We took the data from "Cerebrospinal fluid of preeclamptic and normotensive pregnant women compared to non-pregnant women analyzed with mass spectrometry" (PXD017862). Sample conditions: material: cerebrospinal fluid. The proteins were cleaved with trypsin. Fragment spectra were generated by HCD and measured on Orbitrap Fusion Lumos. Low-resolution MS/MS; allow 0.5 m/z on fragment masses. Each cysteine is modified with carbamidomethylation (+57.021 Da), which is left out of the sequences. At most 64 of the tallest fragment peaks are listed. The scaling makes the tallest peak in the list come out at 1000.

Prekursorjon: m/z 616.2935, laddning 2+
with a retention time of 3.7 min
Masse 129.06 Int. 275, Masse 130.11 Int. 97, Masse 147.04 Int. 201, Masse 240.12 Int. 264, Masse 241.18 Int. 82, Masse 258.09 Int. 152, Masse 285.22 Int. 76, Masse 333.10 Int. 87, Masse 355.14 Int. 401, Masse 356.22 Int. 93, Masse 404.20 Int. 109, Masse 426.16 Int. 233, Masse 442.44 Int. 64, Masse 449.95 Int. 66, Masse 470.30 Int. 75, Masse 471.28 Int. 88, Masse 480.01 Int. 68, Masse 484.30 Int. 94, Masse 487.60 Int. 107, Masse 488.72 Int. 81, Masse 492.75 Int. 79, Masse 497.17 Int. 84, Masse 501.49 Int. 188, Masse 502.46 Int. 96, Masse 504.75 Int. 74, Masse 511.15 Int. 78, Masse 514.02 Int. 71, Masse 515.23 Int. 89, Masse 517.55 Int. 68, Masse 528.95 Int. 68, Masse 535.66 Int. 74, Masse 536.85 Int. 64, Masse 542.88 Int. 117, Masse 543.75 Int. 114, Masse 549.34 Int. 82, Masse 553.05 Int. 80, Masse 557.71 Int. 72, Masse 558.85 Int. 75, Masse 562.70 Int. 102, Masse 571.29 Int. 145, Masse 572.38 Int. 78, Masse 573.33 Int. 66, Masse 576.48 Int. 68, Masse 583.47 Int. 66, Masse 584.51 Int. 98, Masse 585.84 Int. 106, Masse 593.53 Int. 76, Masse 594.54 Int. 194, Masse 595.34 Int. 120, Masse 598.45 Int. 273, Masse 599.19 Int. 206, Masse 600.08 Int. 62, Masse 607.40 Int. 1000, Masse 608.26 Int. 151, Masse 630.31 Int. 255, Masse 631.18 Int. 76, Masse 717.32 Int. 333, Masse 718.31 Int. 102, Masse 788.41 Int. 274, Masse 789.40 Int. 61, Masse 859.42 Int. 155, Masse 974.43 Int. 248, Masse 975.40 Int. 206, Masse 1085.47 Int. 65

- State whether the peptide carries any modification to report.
  No.

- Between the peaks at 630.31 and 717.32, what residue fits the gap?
  Spacing 87.01 -> serine (S), residue mass 87.03.

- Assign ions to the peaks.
  y1-H2O 129.06 | y1 147.04 | b2-H2O 240.12 | b2 258.09 | b3-H2O 355.14 | b3-H2O 13C 356.22 | y3 404.20 | b4-H2O 426.16 | b5-H2O 497.17 | b5 or y4-H2O 515.23 | parent-H2O^2 607.40 | y5 630.31 | y5 13C 631.18 | y6 717.32 | y6 13C 718.31 | y7 788.41 | y7 13C 789.40 | y8 859.42 | y9 974.43

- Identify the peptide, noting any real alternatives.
  * EQDAASPEKEK [0.99]